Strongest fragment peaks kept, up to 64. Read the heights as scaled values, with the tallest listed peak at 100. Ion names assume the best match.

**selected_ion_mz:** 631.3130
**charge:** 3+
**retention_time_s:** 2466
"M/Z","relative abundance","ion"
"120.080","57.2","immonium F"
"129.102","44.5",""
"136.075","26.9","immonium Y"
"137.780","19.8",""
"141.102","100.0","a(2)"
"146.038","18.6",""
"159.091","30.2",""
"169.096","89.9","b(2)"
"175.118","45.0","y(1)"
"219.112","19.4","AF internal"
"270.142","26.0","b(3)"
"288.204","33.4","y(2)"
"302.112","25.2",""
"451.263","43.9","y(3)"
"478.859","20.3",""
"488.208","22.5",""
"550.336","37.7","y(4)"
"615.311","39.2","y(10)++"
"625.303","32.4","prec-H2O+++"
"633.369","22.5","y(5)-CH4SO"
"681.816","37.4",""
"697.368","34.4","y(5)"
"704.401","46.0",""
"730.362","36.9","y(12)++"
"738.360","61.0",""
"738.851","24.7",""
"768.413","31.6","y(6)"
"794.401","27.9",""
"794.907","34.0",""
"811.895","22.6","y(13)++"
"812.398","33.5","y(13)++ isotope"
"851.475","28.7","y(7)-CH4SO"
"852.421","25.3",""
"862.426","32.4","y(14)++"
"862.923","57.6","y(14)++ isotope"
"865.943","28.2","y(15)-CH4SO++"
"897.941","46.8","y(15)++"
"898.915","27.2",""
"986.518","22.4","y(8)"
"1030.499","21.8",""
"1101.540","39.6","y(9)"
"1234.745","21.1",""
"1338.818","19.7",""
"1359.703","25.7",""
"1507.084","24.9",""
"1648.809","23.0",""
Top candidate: PATYTEKDAFAM(+15.99)VYLR
Chance of being right: 99%
Modifications: oxidation on M12 | Calculated monoisotopic mass: 1890.9186 Da | Error: -0.7 ppm | Backbone bonds with an ion: 13 of 15 | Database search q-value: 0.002 | From protein: Vitellogenin-2 (vit-2, P05690) | Organism: Caenorhabditis elegans | Measured neutral mass: 1890.917 Da

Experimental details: Material from Caenorhabditis elegans was analysed. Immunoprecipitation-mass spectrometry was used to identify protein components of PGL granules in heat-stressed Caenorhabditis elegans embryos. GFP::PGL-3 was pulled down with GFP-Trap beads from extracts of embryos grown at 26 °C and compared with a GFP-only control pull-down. Conditions of this sample: material: embryos; treatment: heat stress (26 °C); extract: GFP-Trap immunoprecipitation. The proteins had been digested by trypsin. Mass spectrometer: Orbitrap Exploris 480. Fragmentation method: HCD.